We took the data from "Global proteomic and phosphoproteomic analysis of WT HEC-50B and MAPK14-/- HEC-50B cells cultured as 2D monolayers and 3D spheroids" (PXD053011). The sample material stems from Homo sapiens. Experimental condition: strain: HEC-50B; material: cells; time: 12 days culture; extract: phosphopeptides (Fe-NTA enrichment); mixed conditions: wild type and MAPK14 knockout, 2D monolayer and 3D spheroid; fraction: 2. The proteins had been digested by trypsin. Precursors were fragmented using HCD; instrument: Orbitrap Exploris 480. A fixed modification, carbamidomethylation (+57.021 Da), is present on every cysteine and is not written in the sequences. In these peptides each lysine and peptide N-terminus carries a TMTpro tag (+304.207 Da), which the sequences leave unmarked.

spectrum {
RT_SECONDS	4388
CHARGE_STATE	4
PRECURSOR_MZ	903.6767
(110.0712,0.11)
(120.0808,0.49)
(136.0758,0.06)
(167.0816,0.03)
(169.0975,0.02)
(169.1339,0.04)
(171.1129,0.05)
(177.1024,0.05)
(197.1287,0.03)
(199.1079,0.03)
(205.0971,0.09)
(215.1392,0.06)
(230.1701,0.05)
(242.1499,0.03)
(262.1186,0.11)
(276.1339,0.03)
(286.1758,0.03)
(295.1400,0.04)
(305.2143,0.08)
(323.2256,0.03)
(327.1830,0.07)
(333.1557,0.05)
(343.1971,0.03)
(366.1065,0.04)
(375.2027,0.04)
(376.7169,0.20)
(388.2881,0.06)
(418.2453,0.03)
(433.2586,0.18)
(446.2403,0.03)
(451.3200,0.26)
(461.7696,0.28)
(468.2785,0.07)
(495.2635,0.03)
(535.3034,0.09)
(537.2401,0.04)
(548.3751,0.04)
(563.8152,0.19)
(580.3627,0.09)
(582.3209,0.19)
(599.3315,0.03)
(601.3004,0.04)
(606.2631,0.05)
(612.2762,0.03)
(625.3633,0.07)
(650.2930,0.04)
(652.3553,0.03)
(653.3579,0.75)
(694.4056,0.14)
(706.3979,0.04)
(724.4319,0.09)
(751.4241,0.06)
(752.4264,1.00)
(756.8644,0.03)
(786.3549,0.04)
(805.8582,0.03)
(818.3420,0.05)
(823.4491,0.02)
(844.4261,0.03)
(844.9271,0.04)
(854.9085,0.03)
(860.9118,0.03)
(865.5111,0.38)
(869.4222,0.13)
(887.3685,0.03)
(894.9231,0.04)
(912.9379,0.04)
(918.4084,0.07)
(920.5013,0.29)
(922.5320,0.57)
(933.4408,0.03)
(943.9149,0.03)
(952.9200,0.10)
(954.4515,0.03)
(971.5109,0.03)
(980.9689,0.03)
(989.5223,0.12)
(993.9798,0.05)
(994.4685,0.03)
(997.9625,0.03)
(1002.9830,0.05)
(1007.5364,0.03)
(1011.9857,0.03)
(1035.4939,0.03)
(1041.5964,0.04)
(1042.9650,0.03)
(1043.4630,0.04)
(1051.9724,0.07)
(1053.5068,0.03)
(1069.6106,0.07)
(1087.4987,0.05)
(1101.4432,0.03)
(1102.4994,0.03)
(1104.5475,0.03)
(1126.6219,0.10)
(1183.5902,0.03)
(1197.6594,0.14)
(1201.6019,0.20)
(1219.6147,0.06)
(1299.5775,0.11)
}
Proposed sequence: YNAVLGFGALTPTS[Phospho]PQSSHPDS[Phospho]PENEK
Assignment confidence: likely
Also possible: YNAVLGFGALT[Phospho]PTSPQSSHPDS[Phospho]PENEK (unlikely); YNAVLGFGALTPT[Phospho]SPQSSHPDS[Phospho]PENEK (unlikely)
Source protein: PHD finger protein 21A (PHF21A, Q96BD5)
Location: 434-460
Species: Homo sapiens
Measured neutral mass: 3610.678 Da
Peaks accounted for (best match):
m/z 752.4264: b4
m/z 653.3579: b3
m/z 922.5320: b6
m/z 120.0808: immonium F
m/z 865.5111: b5
m/z 920.5013: y5
m/z 451.3200: y1
m/z 1201.6019: y8-H3PO4
m/z 582.3209: b2
m/z 1197.6594: b9
m/z 694.4056: y3
m/z 869.4222: y13-H3PO4++
m/z 989.5223: y6-H3PO4
m/z 262.1186: internal GFG
m/z 110.0712: immonium H
m/z 1299.5775: y8
m/z 952.9200: y14-H3PO4++
m/z 1126.6219: b8
m/z 724.4319: a4
m/z 205.0971: internal GF
m/z 580.3627: y2
m/z 305.2143: intact tag
m/z 918.4084: y13++
m/z 1051.9724: y16-H3PO4++
m/z 625.3633: a3
m/z 468.2785: b1
m/z 215.1392: internal LT
m/z 136.0758: immonium Y
m/z 333.1557: internal GFGA
m/z 171.1129: internal AV
m/z 1087.4987: y6
m/z 177.1024: internal GF-CO
m/z 375.2027: internal LGFG
m/z 537.2401: internal PQSSH
m/z 601.3004: y8-H3PO4++
m/z 650.2930: y8++
m/z 366.1065: internal PTS[Phospho]
m/z 805.8582: y11++
m/z 199.1079: internal TP
m/z 756.8644: y11-H3PO4++
m/z 343.1971: internal GALT
m/z 495.2635: y6-H3PO4++
m/z 1104.5475: y7-H3PO4
m/z 276.1339: internal FGA
m/z 286.1758: internal ALT
m/z 242.1499: internal GAL
m/z 197.1287: internal LT-H2O
m/z 1102.4994: y17-H3PO4++
m/z 823.4491: y4